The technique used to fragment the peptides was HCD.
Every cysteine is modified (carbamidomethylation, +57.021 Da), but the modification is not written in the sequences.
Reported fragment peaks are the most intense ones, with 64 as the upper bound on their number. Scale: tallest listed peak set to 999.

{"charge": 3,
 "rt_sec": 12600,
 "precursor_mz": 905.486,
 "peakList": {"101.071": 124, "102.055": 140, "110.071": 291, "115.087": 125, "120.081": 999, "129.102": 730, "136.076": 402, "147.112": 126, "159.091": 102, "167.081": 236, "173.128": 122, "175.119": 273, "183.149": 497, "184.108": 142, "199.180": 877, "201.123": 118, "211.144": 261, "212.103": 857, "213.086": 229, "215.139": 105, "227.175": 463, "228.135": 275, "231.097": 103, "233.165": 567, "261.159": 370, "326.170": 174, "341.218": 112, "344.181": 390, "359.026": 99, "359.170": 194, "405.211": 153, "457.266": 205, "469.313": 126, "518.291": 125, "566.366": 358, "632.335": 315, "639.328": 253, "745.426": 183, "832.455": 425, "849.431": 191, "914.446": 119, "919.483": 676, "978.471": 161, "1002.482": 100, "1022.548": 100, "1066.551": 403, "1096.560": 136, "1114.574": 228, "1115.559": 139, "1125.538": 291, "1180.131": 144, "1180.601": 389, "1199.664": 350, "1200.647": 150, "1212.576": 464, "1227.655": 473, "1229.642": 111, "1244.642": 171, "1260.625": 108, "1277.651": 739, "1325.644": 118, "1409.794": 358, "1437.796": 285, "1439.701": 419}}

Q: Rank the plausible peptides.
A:
1. LLEGEESRISLPLPNFSSLNLRET (confident)

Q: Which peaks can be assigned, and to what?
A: 405.211 = y3, 518.291 = y4, 632.335 = y5, 745.426 = y6, 832.455 = y7, 919.483 = y8, 1066.551 = y9, 1180.601 = y10, 1277.651 = y11, 639.328 = y11++, 1022.548 = y18++, 1180.131 = y21++, 1244.642 = y22++, 227.175 = b2, 914.446 = b8, 1114.574 = b10, 1227.655 = b11, 1437.796 = b13, 102.055 = y1-H2O, 231.097 = y2-H2O, 1260.625 = y11-NH3, 1096.560 = b10-H2O, 199.180 = a2, 1199.664 = a11, 1409.794 = a13, 173.128 = int(IS-CO), 183.149 = int(LP-CO), 184.108 = int(PN-CO), 201.123 = int(IS), 211.144 = int(LP), 212.103 = int(PN), 228.135 = int(LN), 341.218 = int(LNL), 359.170 = int(PNF), 120.081 = imm(F)